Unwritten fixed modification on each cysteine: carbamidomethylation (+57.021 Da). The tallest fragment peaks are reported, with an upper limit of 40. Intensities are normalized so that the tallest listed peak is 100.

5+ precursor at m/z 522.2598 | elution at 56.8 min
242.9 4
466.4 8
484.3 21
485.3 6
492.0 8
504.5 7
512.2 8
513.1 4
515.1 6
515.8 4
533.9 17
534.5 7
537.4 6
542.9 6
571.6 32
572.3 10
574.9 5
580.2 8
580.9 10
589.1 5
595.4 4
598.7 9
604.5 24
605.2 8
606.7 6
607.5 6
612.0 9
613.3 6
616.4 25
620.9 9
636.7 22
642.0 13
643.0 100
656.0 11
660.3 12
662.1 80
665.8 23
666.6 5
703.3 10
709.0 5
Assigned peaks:
mz,ion
484.3,y4
485.3,y4 iso1
606.7,y11++
613.3,y5
665.8,b17+++
Potential peptides:
  KEQEELLKPYHDDLANAEAEHK | 0.90
Mods: none
Molecular formula: C113H175N31O40
Calculated mass: 2606.2613 Da
Precursor error: +0.5 ppm
Cleavages seen: 3 of 21
Precursor neutral mass: 2606.263 Da
Order not shown by the fragments: K1-H11, D12-A17, A19-K22

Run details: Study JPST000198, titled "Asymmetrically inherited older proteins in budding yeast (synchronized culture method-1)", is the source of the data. The biological material was derived from Saccharomyces cerevisiae. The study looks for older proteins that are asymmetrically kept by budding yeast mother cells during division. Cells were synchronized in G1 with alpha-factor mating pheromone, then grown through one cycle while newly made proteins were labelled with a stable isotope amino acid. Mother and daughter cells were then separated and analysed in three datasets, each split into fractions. Experimental condition: material: daughter cells; treatment: alpha-factor synchronization; time: one cell cycle after G1 release; fraction: fraction 5. Cleaved with trypsin. Acquisition instrument: LTQ Orbitrap. Expect fragment mass errors of up to 0.5 m/z.